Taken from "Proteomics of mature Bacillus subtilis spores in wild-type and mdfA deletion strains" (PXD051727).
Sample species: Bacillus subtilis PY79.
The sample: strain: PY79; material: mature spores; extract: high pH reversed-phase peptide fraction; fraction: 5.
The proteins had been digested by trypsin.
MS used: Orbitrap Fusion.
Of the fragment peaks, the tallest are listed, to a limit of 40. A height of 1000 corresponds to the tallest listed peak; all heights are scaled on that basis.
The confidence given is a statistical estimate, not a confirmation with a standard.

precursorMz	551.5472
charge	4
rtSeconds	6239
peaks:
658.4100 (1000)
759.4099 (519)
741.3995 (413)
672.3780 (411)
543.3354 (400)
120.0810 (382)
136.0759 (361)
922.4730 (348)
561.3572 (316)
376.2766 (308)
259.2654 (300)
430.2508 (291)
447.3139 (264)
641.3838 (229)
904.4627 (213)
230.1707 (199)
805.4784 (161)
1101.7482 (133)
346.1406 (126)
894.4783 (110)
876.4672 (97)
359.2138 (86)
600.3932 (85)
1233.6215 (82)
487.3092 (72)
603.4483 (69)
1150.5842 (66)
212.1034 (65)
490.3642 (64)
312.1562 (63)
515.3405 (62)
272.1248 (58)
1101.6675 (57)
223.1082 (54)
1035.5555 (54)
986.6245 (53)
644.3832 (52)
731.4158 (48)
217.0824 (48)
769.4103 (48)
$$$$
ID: (tmt)-EALESYIDTFFPNAK(tmt), 0.99
Mods: a TMT 6/10/11-plex tag on the N-terminus and a TMT 6/10/11-plex tag on K15; Precursor error: -0.8 ppm; Explained intensity: 84%; Backbone bonds with an ion: 13 of 14; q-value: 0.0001; Protein match: Spore photoproduct lyase (splB, P37956); Position in protein: 323-337
Peaks accounted for:
ion	m/z
immonium F	120.0810
immonium Y	136.0759
internal PN	212.1034
internal ES	217.0824
tag ion	230.1707
b1	359.2138
y1	376.2766
b2	430.2508
y2	447.3139
a3	515.3405
b3	543.3354
y3	561.3572
y4-NH3	641.3838
a4	644.3832
y4	658.4100
b4	672.3780
a5	731.4158
b5-H2O	741.3995
b5	759.4099
y5	805.4784
a6	894.4783
b6-H2O	904.4627
b6	922.4730
b7	1035.5555
b8	1150.5842
b9-H2O	1233.6215